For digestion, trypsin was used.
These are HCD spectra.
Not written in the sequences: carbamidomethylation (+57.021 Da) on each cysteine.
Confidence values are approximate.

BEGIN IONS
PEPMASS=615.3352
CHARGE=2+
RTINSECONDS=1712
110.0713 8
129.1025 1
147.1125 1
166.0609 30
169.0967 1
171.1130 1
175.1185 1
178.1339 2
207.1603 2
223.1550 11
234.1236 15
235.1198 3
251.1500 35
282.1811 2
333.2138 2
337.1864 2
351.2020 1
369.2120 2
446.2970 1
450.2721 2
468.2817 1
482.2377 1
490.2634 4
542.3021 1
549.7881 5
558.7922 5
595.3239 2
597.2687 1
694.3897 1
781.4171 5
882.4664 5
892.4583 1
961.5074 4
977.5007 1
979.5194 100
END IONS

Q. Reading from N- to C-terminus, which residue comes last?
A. Arginine, i.e. R.

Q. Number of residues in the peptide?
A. It contains 11 residues.

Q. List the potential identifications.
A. IHPTSVISGYR (very high)

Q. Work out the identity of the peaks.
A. 175.1185 is y1, 482.2377 is y4, 595.3239 is y5, 694.3897 is y6, 781.4171 is y7, 882.4664 is y8, 979.5194 is y9, 490.2634 is y9 2+, 558.7922 is y10 2+, 251.1500 is b2, 961.5074 is y9-H2O, 549.7881 is y10-H2O 2+, 223.1550 is a2, 235.1198 is int. HP, 110.0713 is Imm-H